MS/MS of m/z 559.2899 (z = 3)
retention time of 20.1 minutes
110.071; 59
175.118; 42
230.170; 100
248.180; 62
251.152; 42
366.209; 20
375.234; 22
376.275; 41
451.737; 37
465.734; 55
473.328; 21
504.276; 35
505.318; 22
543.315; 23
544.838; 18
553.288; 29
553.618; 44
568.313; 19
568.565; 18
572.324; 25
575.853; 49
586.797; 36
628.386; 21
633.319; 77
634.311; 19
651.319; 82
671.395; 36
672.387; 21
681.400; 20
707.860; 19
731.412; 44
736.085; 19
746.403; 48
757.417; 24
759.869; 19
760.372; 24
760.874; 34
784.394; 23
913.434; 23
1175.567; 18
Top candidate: [+229.1629]-RDWNEIEEISR [very strong]
Mods: a TMT 6/10/11-plex tag on the N-terminus
Mass error: -3.0 ppm
Matched intensity: 50%
Cleavages seen: 7 of 10
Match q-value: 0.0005
Organism: Chaetomium thermophilum
Precursor neutral mass: 1674.848 Da
Order not fixed by the main ion series: R1-D2, W3-E5
Fragment ions: {"y1": 175.12, "tag ion": 230.17, "b2²⁺": 251.15, "y3": 375.23, "b5²⁺": 465.73, "y4": 504.28, "precursor-H2O³⁺": 553.29, "precursor-NH3³⁺": 553.62, "b7²⁺": 586.80, "y5": 633.32, "b8²⁺": 651.32, "b9²⁺": 707.86, "y6": 746.40, "b4-NH3": 784.39, "b5-NH3": 913.43, "y9": 1175.57}

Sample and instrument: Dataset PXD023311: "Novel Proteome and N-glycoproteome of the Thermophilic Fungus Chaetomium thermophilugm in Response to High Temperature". Sample origin: Thermochaetoides thermophila. Recorded for this sample: strain: CGMCC 3.17990; material: mycelium; medium: CCM medium; time: 3 days growth; temperature: 30, 50 and 55 °C mixed in one TMT set; fraction: 5. Digestion protease: trypsin. Acquired on Q Exactive Plus with HCD.